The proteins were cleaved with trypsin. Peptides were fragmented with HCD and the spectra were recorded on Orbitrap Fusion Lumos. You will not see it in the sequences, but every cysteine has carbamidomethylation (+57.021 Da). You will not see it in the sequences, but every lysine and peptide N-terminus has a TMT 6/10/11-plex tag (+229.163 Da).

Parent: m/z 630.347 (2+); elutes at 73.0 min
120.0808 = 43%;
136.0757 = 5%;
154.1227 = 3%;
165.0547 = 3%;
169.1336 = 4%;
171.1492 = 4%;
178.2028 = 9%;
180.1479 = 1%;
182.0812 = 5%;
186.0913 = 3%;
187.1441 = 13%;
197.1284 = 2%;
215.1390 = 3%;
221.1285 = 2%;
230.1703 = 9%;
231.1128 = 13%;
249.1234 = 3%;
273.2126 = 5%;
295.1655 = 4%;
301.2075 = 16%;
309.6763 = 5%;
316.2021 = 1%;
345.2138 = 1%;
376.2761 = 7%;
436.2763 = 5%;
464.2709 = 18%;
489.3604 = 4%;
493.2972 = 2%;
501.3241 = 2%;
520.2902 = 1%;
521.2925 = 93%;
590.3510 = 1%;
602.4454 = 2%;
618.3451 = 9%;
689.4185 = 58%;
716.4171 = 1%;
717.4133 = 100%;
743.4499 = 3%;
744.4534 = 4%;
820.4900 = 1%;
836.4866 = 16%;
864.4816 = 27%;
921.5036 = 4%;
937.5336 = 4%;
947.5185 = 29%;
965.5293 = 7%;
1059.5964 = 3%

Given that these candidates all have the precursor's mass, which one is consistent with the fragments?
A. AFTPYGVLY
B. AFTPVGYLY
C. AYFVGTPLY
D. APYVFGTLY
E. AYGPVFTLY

The answer is E, AYGPVFTLY. b and y ions that find a matching peak: 4 for A, 4 for B, 5 for C, 5 for D and 9 for E.

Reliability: 99%
Marked peaks:
mz,ion
182.0812,y1
295.1655,y2
301.2075,b1
464.2709,b2
521.2925,b3
618.3451,b4
717.4133,b5
864.4816,b6
965.5293,b7
947.5185,b7-H2O
273.2126,a1
436.2763,a2
493.2972,a3
590.3510,a4
689.4185,a5
836.4866,a6
937.5336,a7
169.1336,int(PV-CO)
187.1441,int(TL-CO)
197.1284,int(PV)
215.1390,int(TL)
221.1285,int(FT-CO)
231.1128,int(FT-H2O)
249.1234,int(FT)
120.0808,imm F
136.0757,imm Y
230.1703,cleaved tag